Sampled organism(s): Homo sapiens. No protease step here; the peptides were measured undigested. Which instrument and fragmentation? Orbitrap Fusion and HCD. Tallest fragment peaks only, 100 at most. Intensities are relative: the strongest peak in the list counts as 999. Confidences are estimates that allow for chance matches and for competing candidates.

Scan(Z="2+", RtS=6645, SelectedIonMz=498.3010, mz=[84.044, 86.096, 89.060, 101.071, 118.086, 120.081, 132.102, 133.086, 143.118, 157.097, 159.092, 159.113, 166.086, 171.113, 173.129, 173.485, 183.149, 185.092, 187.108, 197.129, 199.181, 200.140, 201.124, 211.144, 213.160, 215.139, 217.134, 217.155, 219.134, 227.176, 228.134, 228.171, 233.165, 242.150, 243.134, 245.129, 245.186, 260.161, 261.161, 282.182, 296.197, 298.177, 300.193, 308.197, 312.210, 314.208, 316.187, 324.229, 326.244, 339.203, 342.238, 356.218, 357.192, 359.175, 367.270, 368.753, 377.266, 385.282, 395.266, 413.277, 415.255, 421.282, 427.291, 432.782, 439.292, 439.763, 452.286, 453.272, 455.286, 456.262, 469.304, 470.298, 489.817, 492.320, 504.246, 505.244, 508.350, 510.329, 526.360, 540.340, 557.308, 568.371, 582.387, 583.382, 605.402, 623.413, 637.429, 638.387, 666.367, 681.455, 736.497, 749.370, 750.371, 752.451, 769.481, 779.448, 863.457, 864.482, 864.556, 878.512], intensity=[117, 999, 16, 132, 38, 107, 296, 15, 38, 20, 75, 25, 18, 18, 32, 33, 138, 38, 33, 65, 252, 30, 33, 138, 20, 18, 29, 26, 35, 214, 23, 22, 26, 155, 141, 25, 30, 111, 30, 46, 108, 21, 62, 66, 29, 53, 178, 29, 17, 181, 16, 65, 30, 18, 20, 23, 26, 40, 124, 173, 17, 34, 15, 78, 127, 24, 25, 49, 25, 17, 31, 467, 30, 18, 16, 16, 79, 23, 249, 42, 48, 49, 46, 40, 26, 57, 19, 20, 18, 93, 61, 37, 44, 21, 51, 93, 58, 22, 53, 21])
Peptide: GLWVTPPLI
Reliability: very high, 99%
Formula: C50H78N10O11 | Theoretical neutral mass: 994.5852 Da | Backbone bonds with an ion: 7 of 8 | From protein: Focadhesin (FOCAD, Q5VW36) | Precursor neutral mass: 994.587 Da | Residues the ladder does not order: G1-L2
What each peak is: 132.102 -> y1, 245.186 -> y2, 342.238 -> y3, 439.292 -> y4, 540.340 -> y5, 171.113 -> b2, 357.192 -> b3, 456.262 -> b4, 557.308 -> b5, 324.229 -> y3-18, 421.282 -> y4-18, 143.118 -> a2, 298.177 -> internal-VTP, 308.197 -> internal-PPL, 86.096 -> immonium L/I, 159.092 -> immonium W
Another precursor seems to contribute: ILSVIPLQL, charge 2, m/z 498.33; its peaks: 227.176 -> b2, 260.161 -> y2, 314.208 -> b3, 413.277 -> b4, 470.298 -> y4, 526.360 -> b5, 583.382 -> y5, 623.413 -> b6, 736.497 -> b7, 769.481 -> y7, 864.556 -> b8